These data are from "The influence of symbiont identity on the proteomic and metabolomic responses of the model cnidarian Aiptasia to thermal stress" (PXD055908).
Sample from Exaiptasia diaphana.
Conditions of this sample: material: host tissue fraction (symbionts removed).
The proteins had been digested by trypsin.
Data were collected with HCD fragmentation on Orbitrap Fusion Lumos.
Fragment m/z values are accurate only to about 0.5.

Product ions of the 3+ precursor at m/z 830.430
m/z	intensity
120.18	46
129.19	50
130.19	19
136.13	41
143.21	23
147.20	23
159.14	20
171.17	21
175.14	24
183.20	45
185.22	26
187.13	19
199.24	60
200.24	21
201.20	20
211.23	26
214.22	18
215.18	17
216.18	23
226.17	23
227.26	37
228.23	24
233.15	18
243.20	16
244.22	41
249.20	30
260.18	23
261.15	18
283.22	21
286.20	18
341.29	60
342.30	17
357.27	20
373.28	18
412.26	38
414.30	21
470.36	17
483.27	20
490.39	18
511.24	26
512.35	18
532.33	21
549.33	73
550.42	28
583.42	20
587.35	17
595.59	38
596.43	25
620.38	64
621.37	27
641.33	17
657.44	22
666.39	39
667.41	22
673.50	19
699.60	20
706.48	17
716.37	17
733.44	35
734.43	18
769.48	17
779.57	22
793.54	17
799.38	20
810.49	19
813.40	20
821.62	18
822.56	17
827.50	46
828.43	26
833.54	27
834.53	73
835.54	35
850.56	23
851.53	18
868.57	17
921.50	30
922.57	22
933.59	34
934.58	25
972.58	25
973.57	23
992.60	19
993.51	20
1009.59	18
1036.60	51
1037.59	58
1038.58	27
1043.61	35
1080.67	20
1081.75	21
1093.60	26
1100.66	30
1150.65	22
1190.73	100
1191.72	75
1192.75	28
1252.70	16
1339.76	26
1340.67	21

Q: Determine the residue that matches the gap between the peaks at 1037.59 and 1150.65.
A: Observed 113.06, residue mass 113.08, matched to leucine or isoleucine (L/I).

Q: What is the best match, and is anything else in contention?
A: AVNKNDGQPIISGDFVTLAPYNR, probability 99%

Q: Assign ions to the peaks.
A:
imm(F) 120.18
imm(Y) 136.13
a_2 143.21
b_2 171.17
y_1 175.14
b_8(2+) 414.30
y_4-17 532.33
y_4 549.33
y_4 M+1 550.42
y_5 620.38
y_5 M+1 621.37
y_6 733.44
y_6 M+1 734.43
b_8 827.50
y_7 834.53
y_7 M+1 835.54
y_8 933.59
y_8 M+1 934.58
a_10 1009.59
b_10 1037.59
b_10 M+1 1038.58
y_9 1080.67
b_11 1150.65
y_11 1252.70
y_12 1339.76
y_12 M+1 1340.67

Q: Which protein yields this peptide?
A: Uncharacterized protein (A0A913YJ03), residues 115 to 137; the same sequence is also encoded elsewhere (other genes: 2).

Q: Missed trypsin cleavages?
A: 1 missed: after K4.

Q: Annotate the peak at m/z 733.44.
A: The ion y_6 accounts for m/z 733.44: the last 6 residues (LAPYNR), charge 1+.